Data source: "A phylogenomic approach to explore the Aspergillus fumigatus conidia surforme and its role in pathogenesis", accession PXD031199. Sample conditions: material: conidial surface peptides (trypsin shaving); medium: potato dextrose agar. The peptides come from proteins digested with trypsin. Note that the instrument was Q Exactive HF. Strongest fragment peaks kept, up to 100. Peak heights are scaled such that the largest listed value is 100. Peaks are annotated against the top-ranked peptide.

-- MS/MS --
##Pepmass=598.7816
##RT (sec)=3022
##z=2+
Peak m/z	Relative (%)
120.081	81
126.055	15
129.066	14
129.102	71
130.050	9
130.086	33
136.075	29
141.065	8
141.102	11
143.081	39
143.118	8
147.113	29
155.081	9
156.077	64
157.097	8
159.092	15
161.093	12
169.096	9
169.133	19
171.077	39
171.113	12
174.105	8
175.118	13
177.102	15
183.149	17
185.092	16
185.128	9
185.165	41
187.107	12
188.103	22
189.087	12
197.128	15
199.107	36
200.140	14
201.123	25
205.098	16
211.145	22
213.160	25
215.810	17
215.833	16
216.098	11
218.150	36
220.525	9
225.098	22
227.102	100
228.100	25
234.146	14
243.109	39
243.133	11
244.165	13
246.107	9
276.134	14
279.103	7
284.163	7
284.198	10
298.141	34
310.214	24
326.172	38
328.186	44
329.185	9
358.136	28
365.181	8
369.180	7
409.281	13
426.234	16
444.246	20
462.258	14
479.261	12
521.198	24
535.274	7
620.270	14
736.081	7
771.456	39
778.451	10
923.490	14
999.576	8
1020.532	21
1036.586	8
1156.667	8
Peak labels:
| m/z | ion |
|---|---|
| 120.081 | Imm-F |
| 156.077 | y1+ |
| 171.077 | b2-H2O+ |
| 243.109 | y2+ |
| 136.075 | Imm-Y |
| 358.136 | y3+ |
| 228.100 | b3-H2O+ |
| 521.198 | y4+ |
| 225.098 | y2-H2O+ |
| 620.270 | y5+ |
| 276.134 | internal-GFA |
| 161.093 | a2+ |
| 189.087 | b2+ |
| 284.198 | internal-ALV |
| 246.107 | b3+ |
Proposed sequence: STGFALVYDSH
Estimated confidence: 0.99
Modified residues: none
Formula: C54H77N13O18
Calculated mass: 1195.5510 Da
Error: -1.9 ppm
Backbone bonds with an ion: 7 of 10
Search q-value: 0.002
Measured neutral mass: 1195.549 Da
Specificity: one end was not made by the enzyme
Order not shown by the fragments: S1-T2, F4-L6